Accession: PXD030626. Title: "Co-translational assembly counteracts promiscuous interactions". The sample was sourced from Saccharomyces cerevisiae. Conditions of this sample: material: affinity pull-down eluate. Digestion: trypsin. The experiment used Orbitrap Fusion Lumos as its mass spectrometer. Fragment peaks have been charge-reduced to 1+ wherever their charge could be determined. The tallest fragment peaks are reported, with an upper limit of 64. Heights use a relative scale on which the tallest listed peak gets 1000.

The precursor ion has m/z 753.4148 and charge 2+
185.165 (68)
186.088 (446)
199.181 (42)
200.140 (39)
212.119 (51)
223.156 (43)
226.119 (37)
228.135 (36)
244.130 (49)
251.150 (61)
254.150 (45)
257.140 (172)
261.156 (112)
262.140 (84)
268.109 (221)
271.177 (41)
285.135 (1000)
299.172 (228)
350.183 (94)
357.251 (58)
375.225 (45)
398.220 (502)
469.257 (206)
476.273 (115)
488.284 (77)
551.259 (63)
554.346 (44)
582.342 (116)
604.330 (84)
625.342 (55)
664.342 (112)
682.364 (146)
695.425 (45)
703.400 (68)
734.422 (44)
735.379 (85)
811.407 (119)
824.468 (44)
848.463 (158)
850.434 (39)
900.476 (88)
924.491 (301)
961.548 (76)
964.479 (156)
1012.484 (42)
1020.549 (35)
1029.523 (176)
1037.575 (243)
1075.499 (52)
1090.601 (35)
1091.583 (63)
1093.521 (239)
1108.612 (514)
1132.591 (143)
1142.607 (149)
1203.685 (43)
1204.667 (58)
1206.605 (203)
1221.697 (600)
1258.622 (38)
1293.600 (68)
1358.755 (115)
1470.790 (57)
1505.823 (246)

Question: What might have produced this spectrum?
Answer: {"FHLAILEGHNINK": "99%"}

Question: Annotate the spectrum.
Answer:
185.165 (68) none
186.088 (446) none
199.181 (42) none
200.140 (39) internal NI-CO
212.119 (51) none
223.156 (43) internal HL-CO
226.119 (37) none
228.135 (36) internal NI
244.130 (49) y2-NH3
251.150 (61) internal HL
254.150 (45) none
257.140 (172) a2
261.156 (112) y2
262.140 (84) none
268.109 (221) none
271.177 (41) none
285.135 (1000) b2
299.172 (228) none
350.183 (94) none
357.251 (58) none
375.225 (45) none
398.220 (502) b3
469.257 (206) b4
476.273 (115) none
488.284 (77) y4
551.259 (63) none
554.346 (44) a5
582.342 (116) b5
604.330 (84) none
625.342 (55) y5
664.342 (112) none
682.364 (146) y6
695.425 (45) b6
703.400 (68) none
734.422 (44) none
735.379 (85) none
811.407 (119) y7
824.468 (44) b7
848.463 (158) none
850.434 (39) none
900.476 (88) none
924.491 (301) y8
961.548 (76) none
964.479 (156) none
1012.484 (42) none
1020.549 (35) y9-NH3
1029.523 (176) none
1037.575 (243) y9
1075.499 (52) none
1090.601 (35) y10-H2O
1091.583 (63) y10-NH3
1093.521 (239) none
1108.612 (514) y10
1132.591 (143) b10
1142.607 (149) none
1203.685 (43) y11-H2O
1204.667 (58) y11-NH3
1206.605 (203) none
1221.697 (600) y11
1258.622 (38) none
1293.600 (68) none
1358.755 (115) y12
1470.790 (57) none
1505.823 (246) p

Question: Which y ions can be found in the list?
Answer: y2, y4, y5, y6, y7, y8, y9, y10, y11 and y12.

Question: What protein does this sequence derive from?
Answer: Methionine--tRNA ligase, cytoplasmic (MES1, P00958), residues 714 to 726.

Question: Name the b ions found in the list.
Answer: b2, b3, b4, b5, b6, b7 and b10.

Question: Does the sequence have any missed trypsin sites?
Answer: The peptide contains none.